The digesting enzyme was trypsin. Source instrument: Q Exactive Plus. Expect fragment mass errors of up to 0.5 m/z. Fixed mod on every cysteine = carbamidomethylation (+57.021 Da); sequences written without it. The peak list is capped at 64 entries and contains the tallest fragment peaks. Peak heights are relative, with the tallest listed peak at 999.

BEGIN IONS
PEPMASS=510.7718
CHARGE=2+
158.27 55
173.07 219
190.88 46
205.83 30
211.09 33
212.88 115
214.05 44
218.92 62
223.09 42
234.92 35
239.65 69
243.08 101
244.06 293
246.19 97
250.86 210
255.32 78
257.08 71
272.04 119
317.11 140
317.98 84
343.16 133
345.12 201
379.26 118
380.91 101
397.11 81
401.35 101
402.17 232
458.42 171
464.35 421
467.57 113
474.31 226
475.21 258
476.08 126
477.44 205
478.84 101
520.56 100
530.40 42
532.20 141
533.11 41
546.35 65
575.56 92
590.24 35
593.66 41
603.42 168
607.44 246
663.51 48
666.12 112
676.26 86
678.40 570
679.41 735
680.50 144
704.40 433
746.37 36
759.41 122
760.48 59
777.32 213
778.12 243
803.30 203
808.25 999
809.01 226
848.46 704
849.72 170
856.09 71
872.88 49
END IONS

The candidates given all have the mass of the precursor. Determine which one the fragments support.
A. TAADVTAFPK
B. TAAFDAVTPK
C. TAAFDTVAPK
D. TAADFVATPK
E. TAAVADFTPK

Answer: E

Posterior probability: 99%
Ion assignments: 848.46 = y8 | 678.40 = y6 | 244.06 = b3 or y2 | 475.21 = y4-NH3 | 173.07 = b2 | 777.32 = y7 or b8 | 345.12 = y3 | 343.16 = b4 | 759.41 = b8-H2O or y7-H2O | 676.26 = b7 | 590.24 = y5-NH3